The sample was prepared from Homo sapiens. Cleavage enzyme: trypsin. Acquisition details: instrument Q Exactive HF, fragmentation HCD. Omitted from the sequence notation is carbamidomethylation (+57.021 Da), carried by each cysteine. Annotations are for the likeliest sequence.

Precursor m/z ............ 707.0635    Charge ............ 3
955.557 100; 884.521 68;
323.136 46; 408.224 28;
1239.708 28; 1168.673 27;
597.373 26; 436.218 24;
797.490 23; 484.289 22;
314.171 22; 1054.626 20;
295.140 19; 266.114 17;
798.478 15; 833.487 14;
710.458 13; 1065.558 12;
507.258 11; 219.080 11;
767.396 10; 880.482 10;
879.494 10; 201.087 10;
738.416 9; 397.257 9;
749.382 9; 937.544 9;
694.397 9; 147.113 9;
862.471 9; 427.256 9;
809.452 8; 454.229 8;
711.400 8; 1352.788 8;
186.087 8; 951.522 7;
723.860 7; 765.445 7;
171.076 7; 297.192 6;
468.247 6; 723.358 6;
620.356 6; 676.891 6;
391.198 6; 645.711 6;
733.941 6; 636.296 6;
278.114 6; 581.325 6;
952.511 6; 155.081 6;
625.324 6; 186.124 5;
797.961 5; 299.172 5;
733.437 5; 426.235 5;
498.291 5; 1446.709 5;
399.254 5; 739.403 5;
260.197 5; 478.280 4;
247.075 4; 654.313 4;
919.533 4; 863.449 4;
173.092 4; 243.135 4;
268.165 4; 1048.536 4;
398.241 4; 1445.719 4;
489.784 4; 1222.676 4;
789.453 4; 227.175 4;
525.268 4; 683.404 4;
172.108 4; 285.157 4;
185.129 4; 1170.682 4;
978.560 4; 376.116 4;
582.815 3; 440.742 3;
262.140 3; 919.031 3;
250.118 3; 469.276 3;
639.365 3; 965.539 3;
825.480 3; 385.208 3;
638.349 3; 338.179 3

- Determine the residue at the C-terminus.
  K, lysine.

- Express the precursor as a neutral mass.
  From (m/z − 1.00728) × 3 we get 2118.169 Da.

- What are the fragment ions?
  147.113 y1 +K, 260.197 y2 +I, 397.257 y3 +H, 484.289 y4 +S, 597.373 y5 +L, 710.458 y6 +I, 797.490 y7 +S, 399.254 y7^2, 884.521 y8 +S, 955.557 y9 +A, 478.280 y9^2, 1054.626 y10 +V, 1168.673 y11 +N, 1239.708 y12 +A, 620.356 y12^2, 1352.788 y13 +L, 676.891 y13^2, 733.437 y14^2 +L, 797.961 y15^2 +E, 833.487 y16^2 +A, 454.229 b5, 525.268 b6 +A, 654.313 b7 +E, 767.396 b8 +L, 880.482 b9 +L, 951.522 b10 +A, 1065.558 b11 +N, 937.544 y9-H2O, 469.276 y9-H2O^2, 1222.676 y12-NH3, 789.453 y15-NH3^2, 266.114 b3-H2O, 323.136 b4-H2O, 436.218 b5-H2O, 507.258 b6-H2O, 636.296 b7-H2O, 749.382 b8-H2O, 862.471 b9-H2O, 1048.536 b11-NH3, 426.235 a5, 739.403 a8, 155.081 int(GP), 173.092 int(AE-CO), 185.129 int(LA), 186.087 int(AN), 201.087 int(AE), 227.175 int(LL), 243.135 int(EL), 268.165 int(PGL), 285.157 int(ANV), 299.172 int(LAN), 314.171 int(LAE), 398.241 int(LANV), 427.256 int(LAEL), 468.247 int(PGLAE), 733.941 y14^2 13C

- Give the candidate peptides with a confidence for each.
  #1 EGPGLAELLANVASSILSHIK | almost certain

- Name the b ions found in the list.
  b5, b6, b7, b8, b9, b10 and b11.